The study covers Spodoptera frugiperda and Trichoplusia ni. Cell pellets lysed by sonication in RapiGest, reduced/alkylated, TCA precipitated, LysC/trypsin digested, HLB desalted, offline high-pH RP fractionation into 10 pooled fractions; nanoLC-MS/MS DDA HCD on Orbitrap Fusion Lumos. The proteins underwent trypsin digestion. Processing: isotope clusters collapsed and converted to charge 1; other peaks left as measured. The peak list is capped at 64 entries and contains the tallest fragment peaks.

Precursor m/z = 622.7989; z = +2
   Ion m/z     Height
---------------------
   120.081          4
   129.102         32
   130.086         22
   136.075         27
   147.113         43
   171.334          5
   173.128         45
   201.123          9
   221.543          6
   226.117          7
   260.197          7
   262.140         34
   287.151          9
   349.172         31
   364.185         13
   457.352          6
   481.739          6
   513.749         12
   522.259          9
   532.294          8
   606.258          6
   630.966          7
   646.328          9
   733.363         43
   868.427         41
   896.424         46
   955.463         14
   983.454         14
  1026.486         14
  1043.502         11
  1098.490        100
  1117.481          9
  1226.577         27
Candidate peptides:
* FRVENSYSDK - 99%
PTMs: none
Chemical formula: C54H81N15O19
Calculated mass: 1243.5833 Da
Precursor mass error: -0.1 ppm
Interpreted peaks: 1098.49 is b9; 896.42 is b7; 147.11 is y1; 733.36 is b6; 868.43 is a7; 262.14 is y2; 129.10 is y1-H2O; 349.17 is y3; 136.08 is Y immonium; 130.09 is y1-NH3; 955.46 is a8; 983.45 is b8; 287.15 is b2-NH3; 646.33 is b5; 532.29 is b4; 120.08 is F immonium